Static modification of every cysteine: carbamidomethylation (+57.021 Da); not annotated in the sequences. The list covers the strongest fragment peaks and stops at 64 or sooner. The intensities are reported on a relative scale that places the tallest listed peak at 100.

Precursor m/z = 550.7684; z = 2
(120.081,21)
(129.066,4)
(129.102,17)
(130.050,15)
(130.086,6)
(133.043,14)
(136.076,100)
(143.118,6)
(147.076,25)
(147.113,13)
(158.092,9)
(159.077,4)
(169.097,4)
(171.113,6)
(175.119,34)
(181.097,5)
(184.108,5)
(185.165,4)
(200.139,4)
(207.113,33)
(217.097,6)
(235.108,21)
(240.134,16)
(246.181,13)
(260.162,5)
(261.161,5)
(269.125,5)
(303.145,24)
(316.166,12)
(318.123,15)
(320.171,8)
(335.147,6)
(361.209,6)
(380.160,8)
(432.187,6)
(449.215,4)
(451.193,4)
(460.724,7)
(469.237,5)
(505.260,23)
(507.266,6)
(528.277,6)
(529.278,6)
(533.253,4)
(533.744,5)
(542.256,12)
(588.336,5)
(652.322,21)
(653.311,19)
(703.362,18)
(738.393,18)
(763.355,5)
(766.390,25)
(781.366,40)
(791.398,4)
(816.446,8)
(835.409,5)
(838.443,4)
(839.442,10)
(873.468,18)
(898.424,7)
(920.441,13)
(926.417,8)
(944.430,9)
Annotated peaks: immonium F = 120.081 | immonium C(cam) = 133.043 | immonium Y = 136.076 | int. GI-28 = 143.118 | y1-17 = 158.092 | int. GI = 171.113 | y1 = 175.119 | b2-17 = 303.145 | y2-17 = 318.123 | b2 = 320.171 | y2 = 335.147 | b3-17 = 432.187 | b3 = 449.215 | y7-17^2 = 460.724 | y7^2 = 469.237 | y4 = 505.260 | prec-17^2 = 542.256 | y5 = 652.322 | b5 = 653.311 | a6 = 738.393 | y6-18 = 763.355 | b6 = 766.390 | y6 = 781.366 | a7 = 898.424 | y7-17 = 920.441 | b7 = 926.417
Peptide matches:
- YREFGICR (very high, 99%)
Chemical formula: C48H73N15O13S | Theoretical neutral mass: 1099.5233 Da | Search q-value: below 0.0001 | Protein match: Small ribosomal subunit protein uS14 (rpsZ, H9UD84) | Position in protein: 34-41 | Organism: Fervidobacterium pennivorans

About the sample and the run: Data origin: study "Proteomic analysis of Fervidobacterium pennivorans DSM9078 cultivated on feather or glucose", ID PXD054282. Sampled organism(s): Fervidobacterium pennivorans DSM 9078. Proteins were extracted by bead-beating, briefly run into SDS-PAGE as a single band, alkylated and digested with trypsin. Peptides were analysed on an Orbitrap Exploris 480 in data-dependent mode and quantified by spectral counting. Protein digestion was performed with trypsin. Mass spectrometer: Orbitrap Exploris 480.